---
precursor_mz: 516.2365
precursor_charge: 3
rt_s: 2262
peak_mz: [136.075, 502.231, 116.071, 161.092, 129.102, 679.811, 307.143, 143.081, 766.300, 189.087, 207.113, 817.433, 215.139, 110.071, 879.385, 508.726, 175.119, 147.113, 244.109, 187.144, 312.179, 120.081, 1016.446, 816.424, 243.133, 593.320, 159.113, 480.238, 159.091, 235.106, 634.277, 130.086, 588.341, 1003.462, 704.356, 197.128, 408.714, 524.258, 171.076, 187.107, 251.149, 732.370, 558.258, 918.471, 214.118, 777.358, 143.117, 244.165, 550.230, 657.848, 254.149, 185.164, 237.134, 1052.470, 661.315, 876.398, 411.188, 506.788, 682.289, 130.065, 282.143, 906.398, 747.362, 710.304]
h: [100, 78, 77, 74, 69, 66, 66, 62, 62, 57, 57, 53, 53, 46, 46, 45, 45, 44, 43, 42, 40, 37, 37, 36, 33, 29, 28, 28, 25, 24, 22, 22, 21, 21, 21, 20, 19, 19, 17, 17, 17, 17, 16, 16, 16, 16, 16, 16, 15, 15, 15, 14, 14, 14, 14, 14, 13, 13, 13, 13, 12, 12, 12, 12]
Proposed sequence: STGWVHITDQDC(+57.02)K 99%
Chemical formula: C65H99N19O23S
Theoretical neutral mass: 1545.6882 Da
Explained intensity: 36%
Backbone bonds with an ion: 8 of 12
Protein's organism: Nasonia vitripennis
Order not shown by the fragments: S1-T2, G3-W4, T8-D9, Q10-D11
Matched peaks: 147.113 -> y1, 307.143 -> y2, 550.230 -> y4, 766.300 -> y6, 879.385 -> y7, 1016.446 -> y8, 508.726 -> y8++, 558.258 -> y9++, 679.811 -> y11++, 189.087 -> b2, 129.102 -> y1-H2O, 130.086 -> y1-NH3, 171.076 -> b2-H2O, 161.092 -> a2, 480.238 -> int. GWVH, 110.071 -> H immonium, 159.091 -> W immonium

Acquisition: The sample originates from Nasonia vitripennis. Peptides were produced with trypsin as the protease. The mass spectrometer was Q Exactive HF.